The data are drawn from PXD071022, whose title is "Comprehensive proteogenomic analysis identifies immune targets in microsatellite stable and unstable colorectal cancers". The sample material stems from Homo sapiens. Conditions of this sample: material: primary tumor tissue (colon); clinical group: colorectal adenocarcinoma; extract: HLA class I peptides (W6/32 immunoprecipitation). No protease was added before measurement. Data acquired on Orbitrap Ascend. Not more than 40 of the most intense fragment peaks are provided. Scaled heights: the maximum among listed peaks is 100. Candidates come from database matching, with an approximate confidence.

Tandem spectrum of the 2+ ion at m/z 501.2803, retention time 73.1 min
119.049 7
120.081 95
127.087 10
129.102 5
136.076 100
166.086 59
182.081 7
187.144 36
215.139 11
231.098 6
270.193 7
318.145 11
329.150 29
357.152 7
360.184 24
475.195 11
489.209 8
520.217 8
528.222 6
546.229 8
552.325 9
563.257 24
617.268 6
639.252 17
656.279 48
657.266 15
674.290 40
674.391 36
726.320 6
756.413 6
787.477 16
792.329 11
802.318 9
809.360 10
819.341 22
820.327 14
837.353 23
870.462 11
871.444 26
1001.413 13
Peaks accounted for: 270.193 is b2 | 552.325 is b5 | 756.413 is b7 | 870.462 is b8 | 120.081 is F immonium
Candidate sequences:
* RIPQGFGNL (0.65)
* LRSVGWGNI (0.30)
More than one sequence is compatible with the scan.
Likely interfering peptide: GPYGGGGQYF [z=2] - 166.086 is y1 | 318.145 is b3 | 329.150 is y2 | 489.209 is b6 | 546.229 is b7 | 674.290 is b8 | 837.353 is b9